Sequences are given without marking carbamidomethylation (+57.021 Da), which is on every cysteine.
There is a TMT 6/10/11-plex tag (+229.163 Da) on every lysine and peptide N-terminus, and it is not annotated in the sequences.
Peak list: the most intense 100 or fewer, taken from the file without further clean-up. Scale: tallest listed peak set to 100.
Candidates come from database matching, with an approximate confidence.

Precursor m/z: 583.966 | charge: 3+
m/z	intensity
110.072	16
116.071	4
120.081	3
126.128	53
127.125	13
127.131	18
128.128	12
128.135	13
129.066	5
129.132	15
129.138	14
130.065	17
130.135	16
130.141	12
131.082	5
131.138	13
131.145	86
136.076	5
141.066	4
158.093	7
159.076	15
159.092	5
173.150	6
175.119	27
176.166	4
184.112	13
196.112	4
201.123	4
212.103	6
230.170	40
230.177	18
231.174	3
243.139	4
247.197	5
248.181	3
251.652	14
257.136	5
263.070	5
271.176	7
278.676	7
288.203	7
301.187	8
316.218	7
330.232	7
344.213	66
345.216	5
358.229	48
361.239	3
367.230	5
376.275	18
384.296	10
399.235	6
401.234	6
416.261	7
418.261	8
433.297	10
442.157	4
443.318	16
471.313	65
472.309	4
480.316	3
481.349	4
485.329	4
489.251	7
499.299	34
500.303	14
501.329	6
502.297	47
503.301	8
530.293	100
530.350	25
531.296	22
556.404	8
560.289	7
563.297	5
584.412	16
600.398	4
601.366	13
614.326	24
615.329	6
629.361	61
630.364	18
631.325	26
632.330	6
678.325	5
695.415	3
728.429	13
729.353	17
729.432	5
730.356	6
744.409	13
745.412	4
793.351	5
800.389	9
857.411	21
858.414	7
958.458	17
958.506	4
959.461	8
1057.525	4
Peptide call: NWVVTGADDM[Oxidation]QIR
How sure: high
Modifications: oxidation on M10
Chemical formula: C72[13C]4H121N20[15N]O24S
Cleavages seen: 10 of 12
Protein match: Coatomer subunit beta' (COPB2, P35606)
Species: Homo sapiens
Neutral mass: 1748.876 Da
Order not fixed by the main ion series: T5-A7
Marked peaks:
reporter: 126.128
reporter: 127.125
reporter: 127.131
reporter: 128.128
reporter: 128.135
reporter: 129.132
reporter: 129.138
reporter: 130.135
reporter: 130.141
reporter: 131.138
reporter: 131.145
y1-NH3: 158.093
immonium W: 159.092
y1: 175.119
tag ion: 230.170
tag ion 13C: 231.174
y2-NH3: 271.176
y2: 288.203
a1: 316.218
b1: 344.213
b1 13C: 345.216
y3-NH3: 399.235
y3: 416.261
y4-CH4SO: 499.299
y4-CH4SO 13C: 500.303
a2: 502.297
a2 13C: 503.301
b2: 530.293
b2 13C: 531.296
y4: 563.297
a3: 601.366
y5-CH4SO: 614.326
y5-CH4SO 13C: 615.329
b3: 629.361
b3 13C: 630.364
y5: 678.325
b4: 728.429
y6-CH4SO: 729.353
b4 13C: 729.432
y6-CH4SO 13C: 730.356
y6: 793.351
y7-CH4SO: 800.389
y8-CH4SO: 857.411
y8-CH4SO 13C: 858.414
y9-CH4SO: 958.458
y9-CH4SO 13C: 959.461
y10-CH4SO: 1057.525

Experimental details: Sample source (organism): Homo sapiens. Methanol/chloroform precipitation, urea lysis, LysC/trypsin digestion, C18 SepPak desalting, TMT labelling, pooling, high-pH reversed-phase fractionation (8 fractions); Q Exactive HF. Recorded for this sample: run type: fraction series; material: cells; fraction: 4. Proteins were subjected to digestion with trypsin. Instrument: Q Exactive HF (fragmentation by HCD).